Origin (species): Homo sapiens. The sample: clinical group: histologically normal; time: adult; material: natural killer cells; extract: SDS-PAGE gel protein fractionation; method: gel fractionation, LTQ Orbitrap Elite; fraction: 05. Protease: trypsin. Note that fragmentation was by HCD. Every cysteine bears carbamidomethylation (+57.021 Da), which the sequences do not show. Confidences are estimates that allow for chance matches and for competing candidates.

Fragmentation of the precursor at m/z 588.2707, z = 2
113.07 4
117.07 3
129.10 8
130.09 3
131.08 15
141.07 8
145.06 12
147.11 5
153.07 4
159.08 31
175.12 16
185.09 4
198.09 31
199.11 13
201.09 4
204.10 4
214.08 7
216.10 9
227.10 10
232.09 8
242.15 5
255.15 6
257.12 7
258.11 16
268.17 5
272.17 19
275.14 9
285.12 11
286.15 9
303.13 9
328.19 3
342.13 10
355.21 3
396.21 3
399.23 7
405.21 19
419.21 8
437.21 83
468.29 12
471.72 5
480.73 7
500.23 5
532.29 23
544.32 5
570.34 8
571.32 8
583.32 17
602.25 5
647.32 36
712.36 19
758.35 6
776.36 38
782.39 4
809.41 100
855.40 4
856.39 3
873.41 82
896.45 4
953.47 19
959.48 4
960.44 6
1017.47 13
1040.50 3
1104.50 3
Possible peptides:
  ASGSPEDLM[+15.9949]PR | 0.99
Modifications: oxidation on M9
Chemical formula: C47H78N14O19S
Precursor mass error: -1.7 ppm
Cleavages seen: 10 of 10
Organism: Homo sapiens
Explained peaks:
113.07 4 unknown
117.07 3 int. SG-28
129.10 8 unknown
130.09 3 unknown
131.08 15 a_2
141.07 8 b_2-18
145.06 12 int. SG
147.11 5 unknown
153.07 4 unknown
159.08 31 b_2
175.12 16 y_1
185.09 4 int. SP
198.09 31 b_3-18
199.11 13 int. PE-28
201.09 4 unknown
204.10 4 unknown
214.08 7 int. SGS-18
216.10 9 b_3
227.10 10 int. PE
232.09 8 int. SGS
242.15 5 unknown
255.15 6 y_2-17
257.12 7 unknown
258.11 16 unknown
268.17 5 unknown
272.17 19 y_2
275.14 9 a_4
285.12 11 b_4-18
286.15 9 unknown
303.13 9 b_4
328.19 3 unknown
342.13 10 int. PED
355.21 3 y_3-64
396.21 3 unknown
399.23 7 unknown
405.21 19 y_7-64^2
419.21 8 y_3
437.21 83 y_7^2
468.29 12 y_4-64
471.72 5 y_8-18^2
480.73 7 y_8^2
500.23 5 y_9-18^2
532.29 23 y_4
544.32 5 unknown
570.34 8 unknown
571.32 8 unknown
583.32 17 y_5-64
602.25 5 int. PEDLM[+15.9949]
647.32 36 y_5
712.36 19 y_6-64
758.35 6 y_6-18
776.36 38 y_6
782.39 4 unknown
809.41 100 y_7-64
855.40 4 y_7-18
856.39 3 y_7-17
873.41 82 y_7
896.45 4 y_8-64
953.47 19 y_9-64
959.48 4 unknown
960.44 6 y_8
1017.47 13 y_9
1040.50 3 y_10-64
1104.50 3 y_10